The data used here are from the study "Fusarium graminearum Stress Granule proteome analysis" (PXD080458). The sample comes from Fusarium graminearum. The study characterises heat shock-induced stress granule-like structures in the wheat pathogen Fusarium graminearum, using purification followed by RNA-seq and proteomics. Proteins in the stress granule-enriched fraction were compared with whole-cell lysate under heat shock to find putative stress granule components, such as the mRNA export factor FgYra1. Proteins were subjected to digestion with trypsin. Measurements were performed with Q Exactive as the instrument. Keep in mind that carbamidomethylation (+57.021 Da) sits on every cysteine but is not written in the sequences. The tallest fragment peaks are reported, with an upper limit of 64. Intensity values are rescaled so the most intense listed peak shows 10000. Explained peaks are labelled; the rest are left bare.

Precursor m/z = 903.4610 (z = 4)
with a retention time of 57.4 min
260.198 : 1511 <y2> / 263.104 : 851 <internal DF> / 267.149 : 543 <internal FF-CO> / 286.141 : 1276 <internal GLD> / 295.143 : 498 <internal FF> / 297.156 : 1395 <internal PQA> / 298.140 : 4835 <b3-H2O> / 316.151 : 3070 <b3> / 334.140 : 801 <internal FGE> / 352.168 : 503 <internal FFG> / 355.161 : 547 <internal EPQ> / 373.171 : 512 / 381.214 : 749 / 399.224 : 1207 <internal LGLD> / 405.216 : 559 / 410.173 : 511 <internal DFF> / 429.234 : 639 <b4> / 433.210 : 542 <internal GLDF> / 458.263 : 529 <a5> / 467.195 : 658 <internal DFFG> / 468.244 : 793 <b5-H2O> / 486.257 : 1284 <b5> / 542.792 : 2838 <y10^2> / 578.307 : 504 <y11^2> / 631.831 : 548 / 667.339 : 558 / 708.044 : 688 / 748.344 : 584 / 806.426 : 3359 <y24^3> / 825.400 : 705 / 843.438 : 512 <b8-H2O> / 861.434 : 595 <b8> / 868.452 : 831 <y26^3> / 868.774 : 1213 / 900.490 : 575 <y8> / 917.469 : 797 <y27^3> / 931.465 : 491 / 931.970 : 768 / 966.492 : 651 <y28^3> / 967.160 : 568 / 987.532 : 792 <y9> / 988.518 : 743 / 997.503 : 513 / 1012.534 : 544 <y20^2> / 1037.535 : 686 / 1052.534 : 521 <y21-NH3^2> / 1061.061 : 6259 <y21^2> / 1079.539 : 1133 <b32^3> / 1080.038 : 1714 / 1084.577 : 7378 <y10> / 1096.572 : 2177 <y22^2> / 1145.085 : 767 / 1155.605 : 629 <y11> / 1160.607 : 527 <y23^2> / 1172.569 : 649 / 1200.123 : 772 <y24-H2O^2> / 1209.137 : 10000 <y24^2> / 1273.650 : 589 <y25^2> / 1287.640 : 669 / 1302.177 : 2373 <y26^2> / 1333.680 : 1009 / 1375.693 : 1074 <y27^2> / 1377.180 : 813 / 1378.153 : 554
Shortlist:
#1 DSLLGLDFFGEPQAPPRPASTTGTAPSGQSRPDLK, probability 99%
Mods: none | Chemical formula: C158H248N44O53 | Intensity explained: 81% | Bonds covered: 18 of 34 | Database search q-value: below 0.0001 | Source protein: Arf-GAP domain-containing protein (FUG_LOCUS187985, A0A2H3FHR0) | Species: Gibberella zeae | Neutral mass: 3609.815 Da | Order not shown by the fragments: D1-L3, L6-D7, P16-T24, G28-P32, L34-K35